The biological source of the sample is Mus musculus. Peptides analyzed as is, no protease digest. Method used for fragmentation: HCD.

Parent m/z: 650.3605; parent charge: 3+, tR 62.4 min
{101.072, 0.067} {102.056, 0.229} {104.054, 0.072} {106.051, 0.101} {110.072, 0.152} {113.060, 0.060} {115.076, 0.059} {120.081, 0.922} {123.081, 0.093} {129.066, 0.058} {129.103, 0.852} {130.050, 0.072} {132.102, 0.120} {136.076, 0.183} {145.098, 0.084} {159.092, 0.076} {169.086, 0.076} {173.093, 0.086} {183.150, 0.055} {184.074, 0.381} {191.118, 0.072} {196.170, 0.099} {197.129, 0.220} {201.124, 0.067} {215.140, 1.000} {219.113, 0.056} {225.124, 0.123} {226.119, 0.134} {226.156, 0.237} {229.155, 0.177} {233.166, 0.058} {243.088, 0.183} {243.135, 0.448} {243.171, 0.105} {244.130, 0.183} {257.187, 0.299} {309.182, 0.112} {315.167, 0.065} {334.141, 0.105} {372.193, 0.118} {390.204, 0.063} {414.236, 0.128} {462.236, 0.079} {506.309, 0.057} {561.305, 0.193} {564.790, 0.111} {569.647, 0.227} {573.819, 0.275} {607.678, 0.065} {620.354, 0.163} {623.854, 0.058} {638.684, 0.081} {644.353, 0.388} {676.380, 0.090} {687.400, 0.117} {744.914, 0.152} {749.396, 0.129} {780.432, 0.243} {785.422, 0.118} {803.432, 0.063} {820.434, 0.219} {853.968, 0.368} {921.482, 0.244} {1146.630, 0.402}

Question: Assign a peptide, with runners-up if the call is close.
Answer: ELFADKVPKTAENFRAL
Confidence: 0.99
Next best: none close

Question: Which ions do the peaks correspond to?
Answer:
215.140: a2+
120.081: imm F
243.135: b2+
1146.630: y10+
644.353: precursor-H2O+++
853.968: y15++
573.819: y10++
921.482: y8+
780.432: y14++
226.156: PK internal
102.056: a1+
569.647: y15+++
197.129: VP internal
820.434: y7+
244.130: DK internal
620.354: y5+
744.914: y13++
749.396: y6+
414.236: ADKV internal
225.124: b2-H2O+
132.102: y1+
785.422: b7-H2O+
372.193: b3-H2O+
687.400: y12++
334.141: FAD internal
173.093: TA internal
145.098: TA-CO internal
462.236: FADK internal
191.118: FA-CO internal
315.167: ADK internal
803.432: b7+
390.204: b3+
506.309: y4+
219.113: FA internal